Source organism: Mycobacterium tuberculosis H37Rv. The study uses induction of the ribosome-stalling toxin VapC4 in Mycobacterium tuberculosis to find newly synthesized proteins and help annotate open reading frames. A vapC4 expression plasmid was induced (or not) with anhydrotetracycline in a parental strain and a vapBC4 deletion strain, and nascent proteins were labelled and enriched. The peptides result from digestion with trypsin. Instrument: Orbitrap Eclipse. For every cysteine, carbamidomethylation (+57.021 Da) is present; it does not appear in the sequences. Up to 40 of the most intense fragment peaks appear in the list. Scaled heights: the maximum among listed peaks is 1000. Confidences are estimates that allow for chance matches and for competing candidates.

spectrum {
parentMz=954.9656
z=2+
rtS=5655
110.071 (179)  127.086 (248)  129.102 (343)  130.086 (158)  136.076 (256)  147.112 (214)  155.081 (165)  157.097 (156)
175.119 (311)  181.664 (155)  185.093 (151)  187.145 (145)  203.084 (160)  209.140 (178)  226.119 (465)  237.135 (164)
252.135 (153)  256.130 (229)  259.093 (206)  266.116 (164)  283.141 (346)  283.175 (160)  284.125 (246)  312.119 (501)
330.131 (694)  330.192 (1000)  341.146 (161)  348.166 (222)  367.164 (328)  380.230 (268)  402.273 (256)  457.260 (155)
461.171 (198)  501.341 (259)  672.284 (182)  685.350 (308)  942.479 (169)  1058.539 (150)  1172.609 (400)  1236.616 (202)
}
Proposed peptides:
1. EEAMLVGGSCGM[+15.9949]AVVAALK: 0.90
PTMs: oxidation on M12
Formula: C79H137N21O27S3
Precursor mass error: +0.6 ppm
Explained intensity: 33%
Backbone bonds with an ion: 7 of 18
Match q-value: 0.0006
Ion assignments: y(1)-H2O = 129.10, y(1)-NH3 = 130.09, y(1) = 147.11, b(2) = 259.09, b(3)-H2O = 312.12, b(3) = 330.13, y(4) = 402.27, b(4) = 461.17, y(5) = 501.34, y(13)-CH4SO = 1172.61, y(13) = 1236.62